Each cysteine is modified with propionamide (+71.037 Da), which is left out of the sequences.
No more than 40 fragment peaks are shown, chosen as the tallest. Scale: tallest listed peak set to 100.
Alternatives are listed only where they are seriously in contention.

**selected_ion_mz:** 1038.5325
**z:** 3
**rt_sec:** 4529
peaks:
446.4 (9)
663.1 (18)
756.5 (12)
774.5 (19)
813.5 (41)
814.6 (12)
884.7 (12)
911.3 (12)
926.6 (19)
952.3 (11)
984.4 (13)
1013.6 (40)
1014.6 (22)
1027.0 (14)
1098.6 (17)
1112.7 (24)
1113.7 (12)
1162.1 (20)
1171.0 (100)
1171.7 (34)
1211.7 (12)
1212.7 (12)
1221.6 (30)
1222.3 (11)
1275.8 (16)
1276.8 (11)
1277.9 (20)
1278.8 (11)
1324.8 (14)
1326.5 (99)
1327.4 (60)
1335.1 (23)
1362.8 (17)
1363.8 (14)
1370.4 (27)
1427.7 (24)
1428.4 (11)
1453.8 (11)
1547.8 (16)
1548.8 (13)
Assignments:
y4: 446.4
y7: 813.5
y8: 926.6
y9: 1013.6
y10: 1112.7
y11: 1275.8
y12: 1362.8
y14: 1547.8
y17^2: 952.3
y21^2: 1171.0
y22^2: 1221.6
y23^2: 1277.9
y24^2: 1326.5
y24^3: 884.7
y26^2: 1427.7
y27^3: 984.4
b10: 1098.6
b11: 1211.7
b12: 1324.8
b12^2: 663.1
b13: 1453.8
b24^2: 1335.1
b7-H2O: 756.5
b17-H2O^2: 911.3
b7 or y14^2: 774.5
y7 iso1: 814.6
y9 iso1: 1014.6
y10 iso1: 1113.7
y11 iso1: 1276.8
y12 iso1: 1363.8
y14 iso1: 1548.8
Potential peptides: {"YPDSPLTPNIILELGQSYVSLHDDLSAR": "99%"}
Modified residues: none | Molecular formula: C139H217N35O46 | Calculated mass: 3112.5717 Da | Mass error: +1.3 ppm | Explained intensity: 78% | Backbone bonds with an ion: 18 of 27 | Neutral mass: 3112.576 Da | Order not fixed by the main ion series: D3-S4, P8-I10, G15-Q16, H22-D24, L25-R28

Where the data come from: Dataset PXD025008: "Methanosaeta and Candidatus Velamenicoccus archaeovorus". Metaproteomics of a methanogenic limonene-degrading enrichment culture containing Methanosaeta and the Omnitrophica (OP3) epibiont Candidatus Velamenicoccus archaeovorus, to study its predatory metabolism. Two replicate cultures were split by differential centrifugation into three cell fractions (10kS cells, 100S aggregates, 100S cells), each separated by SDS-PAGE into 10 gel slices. The peptides result from digestion with trypsin. Precursors were fragmented using CID; instrument: LTQ Orbitrap Velos. The fragment scans are low resolution (about ±0.5 m/z).